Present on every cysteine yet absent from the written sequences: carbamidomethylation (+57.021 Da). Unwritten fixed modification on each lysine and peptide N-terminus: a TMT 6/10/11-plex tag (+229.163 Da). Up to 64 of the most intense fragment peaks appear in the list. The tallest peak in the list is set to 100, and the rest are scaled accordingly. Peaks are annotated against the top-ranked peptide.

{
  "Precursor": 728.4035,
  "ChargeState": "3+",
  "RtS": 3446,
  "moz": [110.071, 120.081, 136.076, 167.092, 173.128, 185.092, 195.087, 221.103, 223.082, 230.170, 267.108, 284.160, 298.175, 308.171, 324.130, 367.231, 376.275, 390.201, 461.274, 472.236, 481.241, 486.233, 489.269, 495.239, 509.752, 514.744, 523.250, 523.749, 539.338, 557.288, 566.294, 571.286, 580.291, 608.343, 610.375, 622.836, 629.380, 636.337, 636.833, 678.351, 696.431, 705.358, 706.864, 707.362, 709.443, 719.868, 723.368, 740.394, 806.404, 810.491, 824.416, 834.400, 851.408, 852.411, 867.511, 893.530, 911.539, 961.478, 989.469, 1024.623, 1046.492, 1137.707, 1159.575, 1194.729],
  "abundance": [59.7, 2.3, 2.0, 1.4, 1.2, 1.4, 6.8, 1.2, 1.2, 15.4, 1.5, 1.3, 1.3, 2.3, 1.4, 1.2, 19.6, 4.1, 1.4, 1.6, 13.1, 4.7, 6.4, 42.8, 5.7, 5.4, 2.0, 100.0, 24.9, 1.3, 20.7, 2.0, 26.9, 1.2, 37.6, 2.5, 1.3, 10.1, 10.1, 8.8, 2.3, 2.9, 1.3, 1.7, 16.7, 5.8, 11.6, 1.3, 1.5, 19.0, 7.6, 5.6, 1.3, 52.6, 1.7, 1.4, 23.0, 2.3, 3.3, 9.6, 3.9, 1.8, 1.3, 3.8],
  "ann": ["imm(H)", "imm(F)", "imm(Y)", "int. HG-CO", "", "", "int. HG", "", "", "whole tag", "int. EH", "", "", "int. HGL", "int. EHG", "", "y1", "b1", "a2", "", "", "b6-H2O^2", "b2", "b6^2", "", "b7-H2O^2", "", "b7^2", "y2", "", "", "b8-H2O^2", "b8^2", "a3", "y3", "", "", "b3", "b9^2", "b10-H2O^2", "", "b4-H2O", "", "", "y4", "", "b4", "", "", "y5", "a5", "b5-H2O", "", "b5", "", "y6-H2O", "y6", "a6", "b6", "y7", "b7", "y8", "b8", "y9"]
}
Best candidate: CVFSEHGLLTTVAYK [99%]
Calculated monoisotopic mass: 2182.1862 Da
Mass error: +1.1 ppm
Bond coverage: 14 of 14
Source protein: Glycerol kinase (Gk, Q64516)
Protein positions: 299-313
Organism: Mus musculus
Observed mass: 2182.189 Da
Residues the ladder does not order: none

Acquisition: The sample material stems from Mus musculus. Proteolysis was carried out with trypsin. MS/MS on Orbitrap Exploris 240, fragmentation by HCD.